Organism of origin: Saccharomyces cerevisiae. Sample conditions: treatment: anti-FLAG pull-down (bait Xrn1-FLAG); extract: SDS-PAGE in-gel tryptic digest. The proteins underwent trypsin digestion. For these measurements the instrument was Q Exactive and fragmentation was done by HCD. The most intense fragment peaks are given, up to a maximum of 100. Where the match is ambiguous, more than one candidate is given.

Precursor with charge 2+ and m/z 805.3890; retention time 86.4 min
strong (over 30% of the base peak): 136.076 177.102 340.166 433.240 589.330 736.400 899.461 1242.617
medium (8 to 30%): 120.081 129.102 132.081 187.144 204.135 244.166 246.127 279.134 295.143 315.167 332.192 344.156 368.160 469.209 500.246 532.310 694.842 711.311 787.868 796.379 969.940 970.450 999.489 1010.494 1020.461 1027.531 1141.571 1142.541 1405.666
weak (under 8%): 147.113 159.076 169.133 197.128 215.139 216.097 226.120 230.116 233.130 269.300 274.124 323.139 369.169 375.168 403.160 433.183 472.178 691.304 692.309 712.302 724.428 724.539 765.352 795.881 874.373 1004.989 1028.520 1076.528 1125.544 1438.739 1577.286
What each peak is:
- y1, 147.113
- y2, 204.135
- y3, 332.192
- y4, 433.240
- y5, 532.310
- y6, 589.330
- y7, 736.400
- y8, 899.461
- y9, 1027.531
- y10, 1141.571
- y11, 1242.617
- y12, 1405.666
- b2, 368.160
- b3, 469.209
- b5, 711.311
- b6, 874.373
- y1-H2O, 129.102
- y3-NH3, 315.167
- y9-NH3, 1010.494
- a1, 177.102
- a2, 340.166
- p-H2O++, 796.379
- internal TN, 216.097
- internal TQ, 230.116
- internal TNQ, 344.156
- imm(F), 120.081
- imm(Y), 136.076
What it could be:
  [Carbamidomethyl]-FYTNQYFGVTQGK (confidence 85%)
Mods: carbamidomethylation on the N-terminus | Formula: C75H104N18O22 | Monoisotopic mass: 1608.7573 Da | Matched intensity: 67% | Bond coverage: 12 of 12 | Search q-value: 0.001 | From protein: RNA polymerase-associated protein RTF1 (RTF1, P53064) | Protein positions: 306-318 | Taxon: Saccharomyces cerevisiae